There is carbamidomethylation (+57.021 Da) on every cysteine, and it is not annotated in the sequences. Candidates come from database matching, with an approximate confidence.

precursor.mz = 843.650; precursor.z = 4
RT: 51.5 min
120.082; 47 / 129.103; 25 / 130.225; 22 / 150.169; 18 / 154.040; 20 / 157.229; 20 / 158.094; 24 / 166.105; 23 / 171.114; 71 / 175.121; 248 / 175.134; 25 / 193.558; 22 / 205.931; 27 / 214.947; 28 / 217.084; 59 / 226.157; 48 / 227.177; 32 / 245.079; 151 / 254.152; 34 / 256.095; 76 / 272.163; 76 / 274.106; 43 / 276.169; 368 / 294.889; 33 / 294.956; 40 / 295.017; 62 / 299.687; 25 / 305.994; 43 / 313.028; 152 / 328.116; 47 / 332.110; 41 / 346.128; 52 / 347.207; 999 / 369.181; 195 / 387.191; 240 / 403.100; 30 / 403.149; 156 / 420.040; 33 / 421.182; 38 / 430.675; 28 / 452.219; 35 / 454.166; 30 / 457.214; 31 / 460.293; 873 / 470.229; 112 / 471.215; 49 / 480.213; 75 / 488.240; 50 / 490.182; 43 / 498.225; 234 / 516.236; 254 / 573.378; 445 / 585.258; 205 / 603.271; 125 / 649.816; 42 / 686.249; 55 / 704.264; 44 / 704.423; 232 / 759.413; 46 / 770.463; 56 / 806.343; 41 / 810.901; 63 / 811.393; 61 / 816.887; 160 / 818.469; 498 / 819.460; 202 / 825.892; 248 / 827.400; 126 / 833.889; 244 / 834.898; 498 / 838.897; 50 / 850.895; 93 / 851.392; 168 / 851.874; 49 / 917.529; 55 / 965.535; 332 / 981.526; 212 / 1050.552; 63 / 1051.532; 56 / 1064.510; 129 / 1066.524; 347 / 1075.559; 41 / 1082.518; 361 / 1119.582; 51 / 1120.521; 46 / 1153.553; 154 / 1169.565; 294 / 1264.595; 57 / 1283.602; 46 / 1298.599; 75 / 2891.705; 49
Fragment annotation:
m/z 175.121: y1 +R
m/z 276.169: y2 +T
m/z 347.207: y3 +A
m/z 460.293: y4 +L
m/z 573.378: y5 +I
m/z 704.423: y6 +M
m/z 818.469: y7 +N
m/z 965.535: y8 +F
m/z 158.094: y1-NH3
m/z 254.152: LGT-H2O internal
m/z 256.095: GTD-H2O internal
m/z 272.163: LGT internal
m/z 274.106: GTD internal
m/z 328.116: TDE-H2O internal
m/z 332.110: DES internal
m/z 346.128: TDE internal
m/z 387.191: LGTD internal
m/z 403.149: GTDE internal
m/z 120.082: imm. F
ID: [+42.0106]-QEDAQRLYQAGEGRLGTDESCFNMILATR
Conf.: probable, 90%
Also possible: none in contention
Formula: C140H223N43O50S2
Share of listed intensity explained: 42%
Bonds covered: 8 of 28
Order not shown by the fragments: Q1-C21

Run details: The sample was taken from Homo sapiens. MS/MS fragmentation: HCD.